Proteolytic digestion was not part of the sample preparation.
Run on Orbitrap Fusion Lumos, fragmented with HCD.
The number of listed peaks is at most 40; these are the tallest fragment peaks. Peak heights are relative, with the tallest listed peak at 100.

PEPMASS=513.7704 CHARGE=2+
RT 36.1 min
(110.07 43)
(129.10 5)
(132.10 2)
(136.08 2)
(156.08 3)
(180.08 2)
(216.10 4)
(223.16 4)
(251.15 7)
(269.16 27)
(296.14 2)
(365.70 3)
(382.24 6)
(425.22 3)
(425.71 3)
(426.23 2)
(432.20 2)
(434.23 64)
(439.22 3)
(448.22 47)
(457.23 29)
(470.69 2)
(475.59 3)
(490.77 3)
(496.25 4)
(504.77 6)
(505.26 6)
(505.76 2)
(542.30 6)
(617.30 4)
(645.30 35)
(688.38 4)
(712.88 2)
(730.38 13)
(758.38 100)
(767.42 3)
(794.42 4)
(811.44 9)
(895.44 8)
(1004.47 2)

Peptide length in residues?
It contains 9 residues.

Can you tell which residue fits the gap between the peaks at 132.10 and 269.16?
The difference is 137.06, which corresponds to histidine (H), residue mass 137.06.

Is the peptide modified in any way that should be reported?
No modification to report.

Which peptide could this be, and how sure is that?
SQGRSELHI
Conf.: confident, 99%

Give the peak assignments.
110.07 -> imm H, 132.10 -> y1+, 216.10 -> b2+, 251.15 -> y2-H2O+, 269.16 -> y2+, 382.24 -> y3+, 439.22 -> b8-H2O++, 448.22 -> b8++, 504.77 -> p-H2O++, 505.26 -> p-NH3++, 617.30 -> a6+, 645.30 -> b6+, 730.38 -> a7+, 758.38 -> b7+, 794.42 -> y7-NH3+, 811.44 -> y7+, 895.44 -> b8+

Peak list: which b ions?
b2, b6, b7 and b8.

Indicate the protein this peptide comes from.
Basigin (BSG, P35613), residues 279 to 287.